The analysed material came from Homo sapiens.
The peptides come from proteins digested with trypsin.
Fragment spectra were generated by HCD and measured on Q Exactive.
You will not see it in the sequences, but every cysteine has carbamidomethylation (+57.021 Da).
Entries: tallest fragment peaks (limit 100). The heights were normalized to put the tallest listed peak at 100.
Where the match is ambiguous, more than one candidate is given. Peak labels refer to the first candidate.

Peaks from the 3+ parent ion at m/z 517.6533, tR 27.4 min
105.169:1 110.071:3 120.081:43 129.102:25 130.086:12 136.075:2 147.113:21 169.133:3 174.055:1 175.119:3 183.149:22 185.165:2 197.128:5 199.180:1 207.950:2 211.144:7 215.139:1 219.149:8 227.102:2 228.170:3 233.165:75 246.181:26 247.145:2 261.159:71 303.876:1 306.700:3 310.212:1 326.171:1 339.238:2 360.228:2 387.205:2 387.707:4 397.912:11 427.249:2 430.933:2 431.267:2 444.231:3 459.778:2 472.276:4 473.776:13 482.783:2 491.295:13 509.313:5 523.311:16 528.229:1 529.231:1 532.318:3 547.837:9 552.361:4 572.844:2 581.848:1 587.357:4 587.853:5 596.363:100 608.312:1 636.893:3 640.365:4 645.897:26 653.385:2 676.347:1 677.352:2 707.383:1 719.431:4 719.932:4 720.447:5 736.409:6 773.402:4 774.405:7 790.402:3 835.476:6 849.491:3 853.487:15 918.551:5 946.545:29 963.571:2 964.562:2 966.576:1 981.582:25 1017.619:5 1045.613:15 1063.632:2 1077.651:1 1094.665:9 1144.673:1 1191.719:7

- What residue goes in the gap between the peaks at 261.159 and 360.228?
  The distance between the peaks is 99.069, which fits the residue mass of valine (V), 99.068.

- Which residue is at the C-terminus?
  That is lysine (K).

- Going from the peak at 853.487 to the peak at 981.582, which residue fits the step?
  A gap of 128.095 fits lysine (K), residue mass 128.095.

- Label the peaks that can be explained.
  147.11 [y1] | 246.18 [y2] | 472.28 [y4] | 640.37 [y6] | 853.49 [y8] | 427.25 [y8++] | 981.58 [y9] | 491.30 [y9++] | 1094.67 [y10] | 547.84 [y10++] | 1191.72 [y11] | 596.36 [y11++] | 397.91 [y11+++] | 645.90 [y12++] | 430.93 [y12+++] | 719.43 [y13++] | 261.16 [b2] | 360.23 [b3] | 653.39 [b12++] | 129.10 [y1-H2O] | 130.09 [y1-NH3] | 228.17 [y2-H2O] | 835.48 [y8-H2O] | 963.57 [y9-H2O] | 964.56 [y9-NH3] | 482.78 [y9-NH3++] | 587.36 [y11-H2O++] | 587.85 [y11-NH3++] | 636.89 [y12-H2O++] | 233.17 [a2] | 169.13 [int(VP-CO)] | 183.15 [int(PI-CO)] | 197.13 [int(VP)] | 211.14 [int(PI)] | 219.15 [int(FV-CO)] | 227.10 [int(PE)] | 247.15 [int(FV)] | 310.21 [int(VPI)] | 326.17 [int(PEV)] | 339.24 [int(PIK)] | 552.36 [int(PIKGR)] | 120.08 [F immonium] | 431.27 [y12+++ 13C] | 719.93 [y13++ 13C]

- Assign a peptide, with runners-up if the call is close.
  LFVPIKGRPAPEVK
Reliability: 99%